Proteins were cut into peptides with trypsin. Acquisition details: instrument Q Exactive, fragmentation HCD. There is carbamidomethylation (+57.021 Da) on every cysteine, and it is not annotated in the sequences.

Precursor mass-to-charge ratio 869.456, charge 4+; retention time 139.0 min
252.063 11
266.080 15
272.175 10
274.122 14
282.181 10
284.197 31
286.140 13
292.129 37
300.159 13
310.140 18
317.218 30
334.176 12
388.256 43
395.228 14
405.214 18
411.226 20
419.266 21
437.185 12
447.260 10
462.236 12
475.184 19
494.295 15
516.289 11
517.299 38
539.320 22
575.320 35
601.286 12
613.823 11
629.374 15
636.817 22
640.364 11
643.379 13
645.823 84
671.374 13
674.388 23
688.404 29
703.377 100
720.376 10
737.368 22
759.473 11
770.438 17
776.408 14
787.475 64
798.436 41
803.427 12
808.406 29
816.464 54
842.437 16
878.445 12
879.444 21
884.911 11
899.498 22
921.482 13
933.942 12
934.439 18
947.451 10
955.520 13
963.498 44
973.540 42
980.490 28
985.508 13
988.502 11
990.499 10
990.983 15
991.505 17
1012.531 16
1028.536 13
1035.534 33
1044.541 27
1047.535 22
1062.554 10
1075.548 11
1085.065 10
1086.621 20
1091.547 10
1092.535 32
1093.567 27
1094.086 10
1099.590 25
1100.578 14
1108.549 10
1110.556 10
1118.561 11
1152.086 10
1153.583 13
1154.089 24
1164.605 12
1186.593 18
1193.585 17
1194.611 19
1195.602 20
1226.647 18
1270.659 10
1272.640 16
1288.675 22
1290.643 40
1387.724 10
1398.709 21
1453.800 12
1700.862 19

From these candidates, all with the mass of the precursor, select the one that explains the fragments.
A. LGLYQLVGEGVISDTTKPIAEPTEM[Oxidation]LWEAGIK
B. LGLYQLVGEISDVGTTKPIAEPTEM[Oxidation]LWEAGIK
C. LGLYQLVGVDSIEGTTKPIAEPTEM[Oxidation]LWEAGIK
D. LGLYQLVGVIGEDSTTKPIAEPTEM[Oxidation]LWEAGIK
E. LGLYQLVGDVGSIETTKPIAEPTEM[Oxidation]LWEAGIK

Answer: B
b and y ions matched to peaks: 17 for A, 21 for B, 18 for C, 16 for D and 16 for E.

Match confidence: 99%
Interpreted peaks: y(6) 703.377, y(11)^2+ 645.823, b(7) 787.475, y(7) 816.464, y(8) 963.498, y(4) 388.256, b(9) 973.540, y(11) 1290.643, y(5) 517.299, internal-YQ 292.129, b(5) 575.320, y(19)-H2O^2+ 1035.534, y(9) 1092.535, b(3) 284.197, y(3) 317.218, b(6) 688.404, y(19)^2+ 1044.541, y(8)-CH4SO 899.498, b(12) 1288.675, y(11)-H2O^2+ 636.817, a(4) 419.266, b(10) 1086.621, internal-PIAE 411.226, y(15) 1700.862, internal-PTEM[Oxidation] 475.184, y(11)-CH4SO 1226.647, y(22)-NH3^2+ 1186.593, internal-LYQ 405.214, b(7)-NH3 770.438, y(10) 1193.585, y(11)-H2O 1272.640, internal-GEI 300.159, internal-VGE 286.140, b(6)-NH3 671.374, b(9)-H2O 955.520, y(9)-CH4SO 1028.536, internal-GLYQ 462.236, internal-GLY 334.176, a(7) 759.473, y(11)-CH4SO^2+ 613.823, internal-PIA 282.181, b(4) 447.260, y(20)^2+ 1094.086, y(20)-H2O^2+ 1085.065, b(12)-H2O 1270.659